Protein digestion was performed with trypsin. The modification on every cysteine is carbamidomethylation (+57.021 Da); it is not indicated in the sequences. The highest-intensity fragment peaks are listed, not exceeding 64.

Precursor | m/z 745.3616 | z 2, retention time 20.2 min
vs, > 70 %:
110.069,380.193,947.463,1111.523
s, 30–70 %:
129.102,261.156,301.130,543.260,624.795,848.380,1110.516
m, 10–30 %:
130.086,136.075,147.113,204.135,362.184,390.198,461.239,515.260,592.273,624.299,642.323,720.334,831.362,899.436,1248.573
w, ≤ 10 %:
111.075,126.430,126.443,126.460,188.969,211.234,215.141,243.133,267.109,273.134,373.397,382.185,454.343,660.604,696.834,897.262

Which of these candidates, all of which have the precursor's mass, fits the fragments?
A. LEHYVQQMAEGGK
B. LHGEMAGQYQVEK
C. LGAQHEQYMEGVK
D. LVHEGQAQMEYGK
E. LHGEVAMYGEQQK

Option A.

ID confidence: 99%
What each peak is:
- imm(H), 110.069
- y(1)-18, 129.102
- y(1)-17, 130.086
- imm(Y), 136.075
- y(1), 147.113
- y(2), 204.135
- a(2), 215.141
- b(2), 243.133
- y(3), 261.156
- internal EH, 267.109
- internal HY-28, 273.134
- internal HY, 301.130
- b(3)-18, 362.184
- b(3), 380.193
- y(4), 390.198
- y(5), 461.239
- a(4), 515.260
- b(4), 543.260
- y(6), 592.273
- y(11)(2+), 624.299
- b(5), 642.323
- y(7), 720.334
- y(8)-17, 831.362
- y(8), 848.380
- y(9), 947.463
- y(10), 1110.516